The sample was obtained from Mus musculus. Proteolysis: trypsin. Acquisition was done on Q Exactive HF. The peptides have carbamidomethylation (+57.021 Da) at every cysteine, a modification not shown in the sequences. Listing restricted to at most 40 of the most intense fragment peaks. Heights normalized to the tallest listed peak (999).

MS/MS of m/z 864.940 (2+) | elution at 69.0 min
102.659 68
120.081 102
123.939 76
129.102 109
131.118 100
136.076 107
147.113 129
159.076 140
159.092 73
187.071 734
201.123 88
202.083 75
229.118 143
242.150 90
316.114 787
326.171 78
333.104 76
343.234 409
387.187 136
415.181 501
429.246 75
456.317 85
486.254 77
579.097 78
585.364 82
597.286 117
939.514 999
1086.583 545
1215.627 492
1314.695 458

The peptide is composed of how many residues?
Residue count: 15.

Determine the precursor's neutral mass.
In daltons, 1727.865, from (m/z − 1.00728) × 2.

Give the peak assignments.
147.113 y1; 343.234 y3; 456.317 y4; 585.364 y5; 939.514 y8; 1086.583 y9; 1215.627 y10; 1314.695 y11; 187.071 b2; 316.114 b3; 415.181 b4; 129.102 y1-H2O; 159.076 a2; 387.187 a4; 201.123 int. EV-CO; 229.118 int. EV; 597.286 int. PQEEL; 120.081 imm F

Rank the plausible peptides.
GEEVVEFPQEELPVK (very strong)

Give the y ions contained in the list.
y1, y3, y4, y5, y8, y9, y10 and y11.

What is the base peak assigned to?
You are looking at y8 at m/z 939.514, which corresponds to the last 8 residues (PQEELPVK), charge 1+.